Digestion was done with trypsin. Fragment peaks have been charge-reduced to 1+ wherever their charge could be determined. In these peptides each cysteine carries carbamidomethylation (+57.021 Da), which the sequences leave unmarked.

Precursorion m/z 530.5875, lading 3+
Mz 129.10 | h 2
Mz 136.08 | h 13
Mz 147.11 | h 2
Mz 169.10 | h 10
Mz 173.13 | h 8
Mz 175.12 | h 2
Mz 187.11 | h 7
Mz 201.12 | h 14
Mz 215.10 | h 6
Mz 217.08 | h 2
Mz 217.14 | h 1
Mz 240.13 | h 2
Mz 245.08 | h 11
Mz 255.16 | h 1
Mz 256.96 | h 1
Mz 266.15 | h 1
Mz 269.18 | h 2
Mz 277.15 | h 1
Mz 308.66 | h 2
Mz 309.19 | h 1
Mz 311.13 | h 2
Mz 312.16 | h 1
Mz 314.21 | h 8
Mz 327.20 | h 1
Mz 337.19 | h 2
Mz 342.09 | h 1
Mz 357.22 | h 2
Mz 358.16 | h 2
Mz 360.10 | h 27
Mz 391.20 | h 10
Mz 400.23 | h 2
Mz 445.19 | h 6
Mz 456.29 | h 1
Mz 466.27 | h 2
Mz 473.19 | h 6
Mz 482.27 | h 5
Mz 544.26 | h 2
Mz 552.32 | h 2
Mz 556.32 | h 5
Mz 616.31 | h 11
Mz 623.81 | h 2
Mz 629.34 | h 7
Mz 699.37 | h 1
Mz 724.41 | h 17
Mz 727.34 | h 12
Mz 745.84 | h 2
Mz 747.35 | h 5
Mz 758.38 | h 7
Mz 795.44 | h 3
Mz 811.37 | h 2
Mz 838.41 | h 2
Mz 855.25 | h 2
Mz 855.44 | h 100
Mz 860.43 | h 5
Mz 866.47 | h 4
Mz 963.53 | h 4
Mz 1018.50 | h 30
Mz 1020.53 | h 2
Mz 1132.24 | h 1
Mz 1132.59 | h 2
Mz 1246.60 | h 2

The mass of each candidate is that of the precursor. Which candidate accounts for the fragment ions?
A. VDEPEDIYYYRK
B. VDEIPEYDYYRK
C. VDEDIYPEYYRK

Answer: C
b and y ions matched in the spectrum: 8 for A, 7 for B and 10 for C.

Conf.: very strong
Ions assigned: 147.11 [y1], 466.27 [y3], 629.34 [y4], 758.38 [y5], 855.44 [y6], 1018.50 [y7], 1246.60 [y9], 623.81 [y9 2+], 745.84 [y11 2+], 215.10 [b2], 129.10 [y1-H2O], 838.41 [y6-NH3], 187.11 [a2], 217.08 [int(DE-CO)], 245.08 [int(DE)], 277.15 [int(IY)], 342.09 [int(DED-H2O)], 358.16 [int(EDI)], 360.10 [int(DED)], 473.19 [int(DEDI)], 136.08 [imm Y]